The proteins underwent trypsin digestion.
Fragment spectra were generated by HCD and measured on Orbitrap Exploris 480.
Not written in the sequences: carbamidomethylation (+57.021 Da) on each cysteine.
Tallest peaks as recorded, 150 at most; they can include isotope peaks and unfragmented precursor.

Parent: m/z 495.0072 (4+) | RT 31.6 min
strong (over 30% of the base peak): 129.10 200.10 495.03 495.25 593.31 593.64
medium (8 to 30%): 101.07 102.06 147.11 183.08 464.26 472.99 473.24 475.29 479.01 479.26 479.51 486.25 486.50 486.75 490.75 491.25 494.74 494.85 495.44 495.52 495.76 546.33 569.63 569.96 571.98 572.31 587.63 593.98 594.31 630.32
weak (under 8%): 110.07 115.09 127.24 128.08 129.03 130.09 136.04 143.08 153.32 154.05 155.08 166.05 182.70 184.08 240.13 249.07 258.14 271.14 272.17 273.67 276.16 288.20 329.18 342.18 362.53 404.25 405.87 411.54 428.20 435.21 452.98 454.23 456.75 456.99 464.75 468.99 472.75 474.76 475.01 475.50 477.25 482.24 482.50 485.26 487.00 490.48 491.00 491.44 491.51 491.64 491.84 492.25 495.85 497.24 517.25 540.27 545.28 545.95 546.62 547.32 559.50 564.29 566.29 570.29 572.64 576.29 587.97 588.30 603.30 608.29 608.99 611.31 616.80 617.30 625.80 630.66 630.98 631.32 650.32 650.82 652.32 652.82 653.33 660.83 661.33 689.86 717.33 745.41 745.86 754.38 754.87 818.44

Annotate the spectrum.
147.11 [y1], 276.16 [y2], 404.25 [y3], 475.29 [y4], 546.33 [y5], 273.67 [y5 2+], 745.41 [y7], 625.80 [y11 2+], 689.86 [y12 2+], 754.38 [y13 2+], 545.95 [y14 3+], 569.63 [y15 3+], 593.31 [y16 3+], 477.25 [y17 4+], 200.10 [b2], 271.14 [b3], 342.18 [b4], 362.53 [b10 3+], 616.80 [b11 2+], 411.54 [b11 3+], 652.32 [b12 2+], 435.21 [b12 3+], 129.10 [y1-H2O], 130.09 [y1-NH3], 258.14 [y2-H2O], 329.18 [y6-NH3 2+], 617.30 [y11-NH3 2+], 745.86 [y13-NH3 2+], 183.08 [b2-NH3], 608.29 [b11-NH3 2+], 479.01 [precursor-CH4SO 4+], 490.75 [precursor-NH3 4+], 101.07 [Q immonium], 102.06 [E immonium], 479.26 [precursor-CH4SO 4+ iso1], 479.51 [precursor-CH4SO 4+ iso2], 491.00 [precursor-NH3 4+ iso1], 491.25 [precursor-NH3 4+ iso2], 569.96 [y15 3+ iso1], 570.29 [y15 3+ iso2], 593.64 [y16 3+ iso1], 593.98 [y16 3+ iso2], 594.31 [y16 3+ iso3], 652.82 [b12 2+ iso1], 653.33 [b12 2+ iso2]

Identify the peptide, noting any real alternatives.
AQAAKEKTQEM[Oxidation]AQAAKEK - 0.99